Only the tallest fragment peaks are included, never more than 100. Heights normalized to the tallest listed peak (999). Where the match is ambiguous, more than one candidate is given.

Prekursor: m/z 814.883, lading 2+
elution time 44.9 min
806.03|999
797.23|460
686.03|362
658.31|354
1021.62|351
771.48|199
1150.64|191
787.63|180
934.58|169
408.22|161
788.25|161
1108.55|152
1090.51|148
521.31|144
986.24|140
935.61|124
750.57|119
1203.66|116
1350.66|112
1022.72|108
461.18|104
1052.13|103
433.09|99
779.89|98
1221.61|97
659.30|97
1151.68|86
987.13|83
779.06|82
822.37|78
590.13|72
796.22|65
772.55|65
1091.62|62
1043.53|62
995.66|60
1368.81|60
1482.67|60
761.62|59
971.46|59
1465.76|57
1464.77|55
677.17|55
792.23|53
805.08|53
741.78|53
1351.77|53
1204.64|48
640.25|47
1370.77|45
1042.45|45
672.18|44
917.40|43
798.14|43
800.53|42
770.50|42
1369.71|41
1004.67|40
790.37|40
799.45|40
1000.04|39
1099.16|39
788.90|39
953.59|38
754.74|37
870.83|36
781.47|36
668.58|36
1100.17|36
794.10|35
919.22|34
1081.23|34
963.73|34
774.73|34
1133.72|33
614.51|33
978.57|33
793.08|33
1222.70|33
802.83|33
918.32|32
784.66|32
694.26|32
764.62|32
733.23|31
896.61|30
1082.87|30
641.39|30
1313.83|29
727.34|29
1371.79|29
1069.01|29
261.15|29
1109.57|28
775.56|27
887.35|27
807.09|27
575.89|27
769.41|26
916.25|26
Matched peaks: 261.15 y2 | 408.22 y3 | 521.31 y4 | 658.31 y5 | 771.48 y6 | 934.58 y7 | 1021.62 y8 | 1150.64 y9 | 575.89 y9^2+ | 1370.77 y11 | 686.03 y11^2+ | 750.57 y12^2+ | 971.46 b8 | 1108.55 b9 | 1221.61 b10 | 1368.81 b11 | 1482.67 b12 | 1004.67 y8-NH3 | 461.18 b4-H2O | 1090.51 b9-H2O | 1203.66 b10-H2O | 1350.66 b11-H2O | 1464.77 b12-H2O | 1465.76 b12-NH3 | 806.03 p-H2O^2+ | 659.30 y5 iso1 | 772.55 y6 iso1 | 935.61 y7 iso1 | 1022.72 y8 iso1 | 1091.62 b9-H2O iso1 | 1109.57 b9 iso1 | 1151.68 y9 iso1 | 1204.64 b10-H2O iso1 | 1222.70 b10 iso1 | 1351.77 b11-H2O iso1 | 1369.71 b11 iso1 | 1371.79 y11 iso1
Peptide candidates:
#1 EEGYESYLHLFNK (high)
Chemical formula: C75H105N17O24
Intensity explained: 58%
Backbone bonds with an ion: 11 of 12
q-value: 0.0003
Order not fixed by the main ion series: G3-Y4

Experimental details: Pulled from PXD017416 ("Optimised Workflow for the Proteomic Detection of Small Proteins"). The material is from Bacillus subtilis subsp. subtilis str. 168. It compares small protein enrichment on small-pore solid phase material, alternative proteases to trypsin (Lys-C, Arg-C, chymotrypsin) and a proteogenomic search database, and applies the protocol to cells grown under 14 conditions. The sample: strain: 168 trp+; material: cells (intracellular proteins); extract: Lys-C digest; method: LTQ Orbitrap Elite, CID. Protease: trypsin. Fragmentation = CID. Fragment m/z values are accurate only to about 0.5.